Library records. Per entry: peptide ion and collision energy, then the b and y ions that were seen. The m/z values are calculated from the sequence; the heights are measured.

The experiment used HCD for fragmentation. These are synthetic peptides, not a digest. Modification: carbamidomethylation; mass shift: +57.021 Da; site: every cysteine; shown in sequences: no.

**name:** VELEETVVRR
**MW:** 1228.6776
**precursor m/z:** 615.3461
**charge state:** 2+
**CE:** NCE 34
m/z          I            label
======================================
501.291      1.00         y8 2+
229.118      0.82         b2
175.119      0.67         y1
380.227      0.35         y6 2+
565.812      0.27         y9 2+
315.706      0.22         y5 2+
1055.573     0.19         b9
630.405      0.18         y5
888.490      0.15         y7
342.202      0.14         b3
1001.574     0.14         y8
759.447      0.12         y6
444.749      0.10         y7 2+
471.245      0.07         b4
529.357      0.07         y4
430.288      0.05         y3
1130.616     0.04         y9
600.288      0.02         b5
331.220      0.02         y2

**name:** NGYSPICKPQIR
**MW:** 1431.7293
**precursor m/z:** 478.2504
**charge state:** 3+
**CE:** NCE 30
m/z          I            label
======================================
506.292      1.00         y8 2+
549.808      0.60         y9 2+
513.314      0.59         y4
801.440      0.49         y6
175.119      0.28         y1
172.072      0.23         b2
401.224      0.20         y6 2+
641.409      0.19         y5
573.274      0.18         b10 2+
457.766      0.17         y7 2+
659.850      0.16         y11 2+
335.135      0.14         b3
914.524      0.10         y7
257.161      0.09         y4 2+
1011.577     0.08         y8

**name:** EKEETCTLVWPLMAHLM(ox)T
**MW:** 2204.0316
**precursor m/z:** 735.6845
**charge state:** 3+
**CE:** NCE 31
m/z          I            label
======================================
929.458      1.00         y8
465.233      0.41         y8 2+
1090.509     0.38         b9
1115.538     0.30         y9
991.440      0.24         b8
719.321      0.19         y6
832.406      0.19         y7
517.244      0.18         y4
588.281      0.13         y5
558.272      0.12         y9 2+
878.356      0.12         b7
687.324      0.08         b11 2+
1276.588     0.08         b10
638.798      0.07         b10 2+
496.224      0.06         b8 2+
380.185      0.04         y3
267.101      0.03         y2
258.145      0.03         b2
387.187      0.03         b3
974.454      0.03         y16 2+
439.682      0.02         b7 2+

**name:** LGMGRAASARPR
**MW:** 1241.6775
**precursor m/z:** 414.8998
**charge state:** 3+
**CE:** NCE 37
m/z          I            label
======================================
175.119      1.00         y1
565.304      0.94         y11 2+
272.172      0.48         y2
171.113      0.20         b2
536.793      0.19         y10 2+
728.416      0.18         y7
364.712      0.15         y7 2+
486.264      0.12         b10 2+
657.379      0.11         y6
534.790      0.11         b11 2+
586.342      0.10         y5
471.273      0.09         y9 2+
329.193      0.09         y6 2+
250.159      0.06         y4 2+
815.419      0.06         b9
293.675      0.05         y5 2+
515.276      0.05         b5
258.142      0.04         b5 2+
428.273      0.04         y3

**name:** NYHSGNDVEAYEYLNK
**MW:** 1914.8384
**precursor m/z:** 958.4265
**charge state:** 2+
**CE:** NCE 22
m/z          I            label
======================================
819.873      1.00         y14 2+
415.172      0.21         b3
1501.681     0.17         y13
261.156      0.12         y2
537.303      0.10         y4
901.405      0.09         y15 2+
502.204      0.09         b4
1414.649     0.08         y12
1379.550     0.08         b12
788.296      0.07         b7
1016.407     0.07         b9
900.446      0.07         y7
374.240      0.07         y3
1029.489     0.06         y8
666.346      0.06         y5
1128.557     0.06         y9
887.364      0.05         b8
1655.697     0.05         b14
1087.444     0.05         b10
829.409      0.05         y6
1250.507     0.05         b11
771.810      0.05         b13 2+
1542.613     0.04         b13
885.374      0.04         b15 2+
690.279      0.04         b12 2+
673.269      0.03         b6
559.226      0.03         b5
1243.584     0.02         y10
147.113      0.02         y1
828.352      0.02         b14 2+
1357.627     0.02         y11
1638.740     0.02         y14
278.114      0.01         b2
1769.740     0.01         b15
625.757      0.01         b11 2+

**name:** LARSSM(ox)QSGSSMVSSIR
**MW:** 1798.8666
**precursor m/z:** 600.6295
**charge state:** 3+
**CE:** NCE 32
m/z          I            label
======================================
561.336      1.00         y5
462.267      0.93         y4
923.461      0.67         y9
779.408      0.64         y7
692.376      0.51         y6
662.329      0.38         b6
866.440      0.35         y8
1010.494     0.30         y10
175.119      0.25         y1
790.388      0.20         b7
439.213      0.17         b8 2+
395.697      0.15         b7 2+
375.235      0.14         y3
934.441      0.14         b9
515.294      0.11         b5
331.668      0.10         b6 2+
877.420      0.10         b8
1021.473     0.10         b10
467.724      0.09         b9 2+
1108.505     0.07         b11
511.240      0.07         b10 2+
808.380      0.07         y15 2+
843.898      0.06         y16 2+
185.128      0.04         b2
1239.546     0.03         b12
288.203      0.03         y2
620.276      0.03         b12 2+
341.230      0.02         b3

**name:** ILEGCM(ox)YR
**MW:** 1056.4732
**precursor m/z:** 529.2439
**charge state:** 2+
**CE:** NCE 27
m/z          I            label
======================================
831.312      1.00         y6
702.270      0.38         y5
227.175      0.35         b2
944.396      0.22         y7
472.702      0.14         y7 2+
645.248      0.04         y4
356.218      0.04         b3
416.160      0.04         y6 2+
338.182      0.03         y2
175.119      0.03         y1
485.218      0.03         y3
323.128      0.01         y4 2+
351.639      0.01         y5 2+
413.239      0.01         b4
883.369      0.01         b7

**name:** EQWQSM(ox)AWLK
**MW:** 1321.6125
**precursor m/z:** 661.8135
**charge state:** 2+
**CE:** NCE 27
m/z          I            label
======================================
751.381      1.00         y6
1065.519     0.75         y8
879.439      0.58         y7
258.108      0.53         b2
533.263      0.47         y8 2+
260.197      0.36         y2
147.113      0.33         y1
517.313      0.21         y4
446.276      0.20         y3
664.349      0.17         y5
444.188      0.08         b3
440.223      0.04         y7 2+
597.292      0.03         y9 2+
572.246      0.02         b4
806.314      0.02         b6
1176.514     0.02         b9
877.351      0.02         b7
1063.430     0.02         b8
659.278      0.01         b5

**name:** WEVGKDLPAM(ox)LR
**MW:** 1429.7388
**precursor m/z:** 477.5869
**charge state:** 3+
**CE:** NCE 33
m/z          I            label
======================================
603.328      1.00         y5
302.168      0.47         y5 2+
506.276      0.27         y4
831.439      0.23         y7
316.129      0.17         b2
716.412      0.15         y6
508.781      0.13         y9 2+
558.316      0.12         y10 2+
622.837      0.10         y11 2+
435.238      0.08         y3
175.119      0.08         y1
480.271      0.07         y8 2+
715.341      0.05         b6
288.203      0.04         y2
1016.556     0.03         y9
828.425      0.03         b7
415.198      0.02         b3
358.710      0.01         y6 2+
358.174      0.01         b6 2+
959.534      0.01         y8
628.821      0.01         b11 2+
463.243      0.01         b8 2+
414.716      0.01         b7 2+